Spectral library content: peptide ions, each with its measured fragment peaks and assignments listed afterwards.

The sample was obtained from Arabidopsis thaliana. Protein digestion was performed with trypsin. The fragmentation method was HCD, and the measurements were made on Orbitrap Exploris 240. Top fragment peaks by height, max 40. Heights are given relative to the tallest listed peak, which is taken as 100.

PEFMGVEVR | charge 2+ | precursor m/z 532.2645
1. 120.081	64 = Imm-F
2. 128.084	20
3. 129.081	25
4. 129.102	29
5. 136.076	37
6. 157.076	16
7. 173.129	32
8. 175.119	66 = y1
9. 178.111	20
10. 179.107	16
11. 188.142	16
12. 189.139	17
13. 199.108	72 = a2
14. 217.134	20
15. 227.103	74 = b2
16. 274.189	21 = y2
17. 374.172	23 = b3
18. 517.261	24
19. 559.321	45 = y5
20. 574.319	16
21. 574.646	16
22. 579.654	17
23. 579.985	26
24. 580.320	25
25. 580.653	23
26. 617.995	17
27. 618.330	37
28. 618.661	42
29. 618.994	42
30. 619.324	24
31. 656.688	16
32. 680.701	19
33. 681.031	19
34. 690.362	42 = y6
35. 724.046	15
36. 724.379	20
37. 803.468	16
38. 837.432	100 = y7
39. 966.474	52 = y8
40. 1033.535	18
Chance of being right: 99%

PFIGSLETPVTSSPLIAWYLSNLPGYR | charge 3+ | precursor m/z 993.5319
1. 136.076	9 = Imm-Y
2. 159.092	57 = Imm-W
3. 175.120	18 = y1
4. 183.150	21 = internal PL-CO
5. 211.145	22 = internal PL
6. 245.129	14 = b2
7. 258.126	8 = internal AW
8. 298.177	8 = internal TPV
9. 324.229	9 = internal PLI
10. 475.230	12 = y4-NH3
11. 492.257	100 = y4
12. 571.811	11
13. 597.329	9
14. 605.343	19 = y5
15. 640.832	9
16. 641.333	13
17. 649.839	9
18. 650.339	9
19. 719.386	20 = y6
20. 744.396	20 = b7
21. 764.410	8
22. 806.420	53 = y7
23. 820.955	9
24. 827.434	13 = b8-H2O
25. 845.444	35 = b8
26. 866.504	10
27. 919.503	51 = y8
28. 1041.564	18 = b10
29. 1082.565	47 = y9
30. 1268.645	36 = y10
31. 1269.649	37 = y10 iso1
32. 1298.666	16 = b13-H2O
33. 1299.668	16 = b13-H2O iso1
34. 1316.678	14 = b13
35. 1317.679	16 = b13 iso1
36. 1339.685	24 = y11
37. 1340.685	31 = y11 iso1
38. 1526.818	9 = b15
39. 1527.820	14 = b15 iso1
40. 1711.936	8
Chance of being right: 99%